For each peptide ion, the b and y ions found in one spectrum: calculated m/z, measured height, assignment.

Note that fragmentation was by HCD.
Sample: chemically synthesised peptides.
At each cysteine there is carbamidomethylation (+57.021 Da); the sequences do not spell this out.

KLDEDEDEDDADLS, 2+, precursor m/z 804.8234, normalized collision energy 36
106.050(15) y1
219.134(71) y2
242.186(25) b2
357.213(42) b3
486.256(31) b4
487.701(10) b8^2
601.283(81) b5
730.325(65) b6
845.352(100) b7
974.395(50) b8
1089.422(56) b9
1204.449(63) b10
1275.486(13) b11
1390.513(100) b12

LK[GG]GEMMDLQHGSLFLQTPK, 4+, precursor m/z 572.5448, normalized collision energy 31
147.113(19) y1
244.166(62) y2
271.650(2) b4^2
293.682(7) y5^2
345.213(30) y3
356.229(28) b2
367.216(9) y6^2
413.251(3) b3
460.204(3) b7^2
473.272(43) y4
495.268(7) y13^3
542.293(35) b4
564.314(33) y10^2
586.356(71) y5
628.343(11) y11^2
673.334(64) b5
677.816(5) b11^2
684.885(14) y12^2
721.332(40) b12^2
733.424(44) y6
742.399(100) y13^2
777.874(29) b13^2
804.374(8) b6
807.919(31) y14^2
851.408(19) b14^2
873.439(10) y15^2
919.401(8) b7
990.562(18) y9
1127.621(11) y10

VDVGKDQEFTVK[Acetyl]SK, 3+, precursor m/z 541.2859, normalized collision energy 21
215.103(27) b2
234.145(2) y2
302.687(2) y5^2
314.171(4) b3
376.221(5) y6^2
404.250(4) y3
436.211(7) b8^2
503.319(8) y4
509.746(5) b9^2
560.269(4) b10^2
604.366(17) y5
626.333(2) y10^2
654.843(39) y11^2
704.378(100) y12^2
751.435(8) y6
761.891(56) y13^2
871.416(7) b8
880.477(1) y7
1018.484(1) b9

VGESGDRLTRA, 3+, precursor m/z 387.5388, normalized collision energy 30
157.097(4) b2
308.698(7) y5^2
347.204(1) y3
394.722(2) y7^2
438.238(17) y8^2
460.288(2) y4
502.760(13) y9^2
531.270(100) y10^2

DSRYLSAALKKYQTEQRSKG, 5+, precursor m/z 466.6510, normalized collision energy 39
203.066(4) b2
204.134(14) y2
261.619(2) b4^2
288.167(7) y5^2
291.166(5) y3
359.167(100) b3
403.212(8) y7^2
447.267(9) y4
451.581(10) y11^3
466.258(8) b12^3
489.276(10) y12^3
512.955(15) y13^3
522.231(56) b4
536.634(7) y14^3
548.773(12) y9^2
565.644(3) y15^3
575.326(38) y5
612.820(38) y10^2
635.315(24) b5
676.868(42) y11^2
704.369(34) y6
722.347(12) b6
733.410(11) y12^2
768.928(11) y13^2
793.384(7) b7
805.416(41) y7
933.475(19) y8
1096.538(37) y9
1224.633(10) y10

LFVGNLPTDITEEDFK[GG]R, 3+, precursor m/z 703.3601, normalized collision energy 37
175.119(39) y1
261.160(100) b2
360.228(6) b3
417.250(19) b4
519.746(3) y7^2
531.293(14) b5
564.325(79) y3
576.288(1) y8^2
644.377(16) b6
679.352(48) y4
732.852(17) y11^2
789.394(2) y12^2
808.395(62) y5
924.460(2) y15^2
937.437(56) y6
957.504(3) b9
1038.485(97) y7
1151.569(26) y8
1266.596(23) y9
1367.644(19) y10
1464.697(57) y11
1577.781(2) y12

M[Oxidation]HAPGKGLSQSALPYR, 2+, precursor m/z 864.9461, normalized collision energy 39
175.119(15) y1
285.102(100) b2
338.182(2) y2
356.139(45) b3
435.235(31) y3
548.319(8) y4
610.343(3) y11^2
619.356(7) y5
638.854(2) y12^2
687.380(8) y13^2
706.388(8) y6
722.899(2) y14^2
791.428(2) y15^2
834.447(7) y7
921.479(19) y8
1034.563(6) y9
1091.584(30) y10
1219.679(6) y11
1276.701(12) y12
1373.754(98) y13
1444.791(19) y14

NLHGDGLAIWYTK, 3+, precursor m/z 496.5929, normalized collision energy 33
147.113(24) y1
228.134(1) b2
248.160(75) y2
299.155(4) y4^2
354.177(1) b7^2
355.697(9) y5^2
365.193(21) b3
391.216(2) y6^2
411.224(69) y3
422.215(5) b4
537.242(6) b5
594.263(50) b6
597.303(100) y4
707.347(48) b7
710.387(31) y5
778.384(45) b8
781.424(22) y6
891.468(5) b9

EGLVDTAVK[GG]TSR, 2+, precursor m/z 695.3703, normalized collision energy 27
175.119(5) y1
187.071(14) b2
262.151(7) y2
300.155(35) b3
363.199(15) y3
399.224(7) b4
514.251(5) b5
545.796(15) y9^2
602.338(3) y10^2
605.337(32) y4
630.849(2) y11^2
704.405(27) y5
775.442(31) y6
785.404(4) b8
876.490(44) y7
991.517(100) y8
1090.585(38) y9